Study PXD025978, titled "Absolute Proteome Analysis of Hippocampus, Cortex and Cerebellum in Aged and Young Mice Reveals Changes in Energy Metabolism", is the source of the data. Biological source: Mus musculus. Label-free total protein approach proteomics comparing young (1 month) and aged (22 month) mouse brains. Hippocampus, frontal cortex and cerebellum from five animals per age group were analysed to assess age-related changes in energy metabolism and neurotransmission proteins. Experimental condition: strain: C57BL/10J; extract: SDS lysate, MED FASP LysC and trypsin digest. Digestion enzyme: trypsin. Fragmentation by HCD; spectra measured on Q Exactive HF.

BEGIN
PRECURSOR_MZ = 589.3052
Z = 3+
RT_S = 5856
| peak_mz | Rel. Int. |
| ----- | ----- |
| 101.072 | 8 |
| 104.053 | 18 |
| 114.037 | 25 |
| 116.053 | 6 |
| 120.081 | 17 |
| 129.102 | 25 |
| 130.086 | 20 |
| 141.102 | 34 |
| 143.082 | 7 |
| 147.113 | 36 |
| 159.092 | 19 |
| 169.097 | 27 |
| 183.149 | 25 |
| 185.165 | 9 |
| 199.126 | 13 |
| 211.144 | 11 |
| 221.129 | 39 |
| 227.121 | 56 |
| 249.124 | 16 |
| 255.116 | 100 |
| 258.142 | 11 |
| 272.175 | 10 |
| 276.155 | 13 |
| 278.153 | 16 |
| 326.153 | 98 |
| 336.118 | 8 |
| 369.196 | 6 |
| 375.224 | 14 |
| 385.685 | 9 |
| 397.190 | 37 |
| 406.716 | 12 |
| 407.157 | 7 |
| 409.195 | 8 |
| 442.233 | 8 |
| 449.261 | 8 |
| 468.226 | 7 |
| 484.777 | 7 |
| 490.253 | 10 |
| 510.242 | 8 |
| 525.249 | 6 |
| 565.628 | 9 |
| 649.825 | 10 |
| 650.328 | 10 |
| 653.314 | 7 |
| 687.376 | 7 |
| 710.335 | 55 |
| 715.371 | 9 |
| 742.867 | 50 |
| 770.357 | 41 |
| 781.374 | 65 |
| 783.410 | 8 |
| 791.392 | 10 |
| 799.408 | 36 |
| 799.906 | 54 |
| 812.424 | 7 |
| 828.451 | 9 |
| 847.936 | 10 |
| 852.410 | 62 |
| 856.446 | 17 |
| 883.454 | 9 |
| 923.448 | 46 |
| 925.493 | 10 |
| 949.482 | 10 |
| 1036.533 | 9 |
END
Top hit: APLWMRQIPYTMMK (almost certain)
Calculated monoisotopic mass: 1764.8878 Da; Error: +3.4 ppm; Cleavages seen: 10 of 13; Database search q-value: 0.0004; Protein match: Solute carrier family 25 member 3 (Slc25a3, Q8VEM8); Position in protein: 216-229; Protein's organism: Mus musculus; Precursor neutral mass: 1764.894 Da; Cleavage: one end was not made by the enzyme
Annotated peaks:
- 101.072: immonium Q
- 104.053: immonium M
- 129.102: y(1)-H2O
- 130.086: y(1)-NH3
- 141.102: a(2)
- 147.113: y(1)
- 159.092: immonium W
- 169.097: b(2)
- 278.153: y(2)
- 369.196: b(6)-H2O²⁺
- 385.685: y(6)²⁺
- 409.195: y(3)
- 442.233: b(7)²⁺
- 510.242: y(4)
- 565.628: y(13)³⁺
- 649.825: y(10)²⁺
- 650.328: y(10)²⁺ M+1
- 742.867: y(11)²⁺
- 770.357: y(6)
- 799.408: y(12)²⁺
- 799.906: y(12)²⁺ M+1
- 812.424: int PLWMRQ
- 847.936: y(13)²⁺
- 883.454: b(7)